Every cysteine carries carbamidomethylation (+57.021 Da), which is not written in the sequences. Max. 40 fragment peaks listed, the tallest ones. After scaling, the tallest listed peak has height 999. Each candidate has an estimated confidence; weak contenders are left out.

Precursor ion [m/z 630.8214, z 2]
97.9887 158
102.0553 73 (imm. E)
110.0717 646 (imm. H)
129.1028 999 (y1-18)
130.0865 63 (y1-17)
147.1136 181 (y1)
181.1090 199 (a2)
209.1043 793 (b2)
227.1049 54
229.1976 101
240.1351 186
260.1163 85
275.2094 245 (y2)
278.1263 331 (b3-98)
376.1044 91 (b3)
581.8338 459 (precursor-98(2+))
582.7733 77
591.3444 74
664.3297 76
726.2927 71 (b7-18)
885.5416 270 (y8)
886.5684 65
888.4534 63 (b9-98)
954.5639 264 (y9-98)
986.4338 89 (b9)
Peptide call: HAS[Phospho]PVATLEKK - 90%
Explained intensity: 85% | Bonds covered: 4 of 10 | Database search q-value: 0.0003 | Protein match: Moesin/ezrin/radixin homolog 1 (frm-1, G5EEG8) | Organism: Caenorhabditis elegans

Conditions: Species: Caenorhabditis elegans. Recorded for this sample: material: whole animals, neuronal proteins labelled by TurboID; genotype: pan-neuronal pkc-1(A160E) gain of function; pan-neuronal TurboID; time: young adult; extract: streptavidin-enriched proteins, phosphopeptides. Digest: trypsin. Run on Q Exactive HF, fragmented with HCD.